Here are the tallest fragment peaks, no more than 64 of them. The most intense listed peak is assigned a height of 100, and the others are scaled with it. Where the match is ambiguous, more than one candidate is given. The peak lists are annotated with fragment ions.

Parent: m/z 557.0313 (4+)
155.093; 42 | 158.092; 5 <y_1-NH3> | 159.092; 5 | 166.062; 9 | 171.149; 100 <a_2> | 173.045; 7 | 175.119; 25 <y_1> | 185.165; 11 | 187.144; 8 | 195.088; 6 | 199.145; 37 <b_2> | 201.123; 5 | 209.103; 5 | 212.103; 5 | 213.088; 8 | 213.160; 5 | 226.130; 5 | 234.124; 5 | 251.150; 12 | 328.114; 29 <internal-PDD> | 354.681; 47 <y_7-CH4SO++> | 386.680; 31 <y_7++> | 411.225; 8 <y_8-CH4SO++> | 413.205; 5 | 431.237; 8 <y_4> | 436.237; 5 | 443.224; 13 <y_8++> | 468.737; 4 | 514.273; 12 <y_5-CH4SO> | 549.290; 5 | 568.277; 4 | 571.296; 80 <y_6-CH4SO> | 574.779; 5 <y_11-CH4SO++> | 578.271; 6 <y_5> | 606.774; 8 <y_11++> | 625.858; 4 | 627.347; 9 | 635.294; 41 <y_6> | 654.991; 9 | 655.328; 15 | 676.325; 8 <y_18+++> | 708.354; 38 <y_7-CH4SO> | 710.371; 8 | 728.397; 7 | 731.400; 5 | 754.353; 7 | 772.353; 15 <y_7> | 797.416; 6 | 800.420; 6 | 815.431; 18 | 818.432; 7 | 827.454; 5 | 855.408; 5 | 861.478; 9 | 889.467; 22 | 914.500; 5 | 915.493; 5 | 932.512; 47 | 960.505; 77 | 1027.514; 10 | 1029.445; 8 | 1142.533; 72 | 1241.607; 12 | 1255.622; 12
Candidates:
1) VVLVREETSPDDIHGM(+15.99)NAAR - very likely, 90%
Formula: C92H153N29O33S; Theoretical neutral mass: 2224.0906 Da; Precursor error: +2.5 ppm; Explained intensity: 48%; Backbone bonds with an ion: 8 of 19; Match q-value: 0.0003; Species: Nitrospira moscoviensis; Measured neutral mass: 2224.096 Da

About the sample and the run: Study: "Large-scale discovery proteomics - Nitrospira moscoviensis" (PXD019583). The sample was sourced from Nitrospira moscoviensis. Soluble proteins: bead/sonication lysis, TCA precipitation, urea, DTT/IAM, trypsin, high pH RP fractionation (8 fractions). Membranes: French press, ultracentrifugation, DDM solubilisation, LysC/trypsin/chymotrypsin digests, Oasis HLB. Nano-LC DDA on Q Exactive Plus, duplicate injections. Experimental condition: strain: M-1; genome: NZ_CP011801.1; material: cells; medium: NOB mineral salts medium with nitrite; setting: membrane bioreactor, steady state; extract: membrane protein fraction (DDM solubilised). The enzyme used for digestion was trypsin.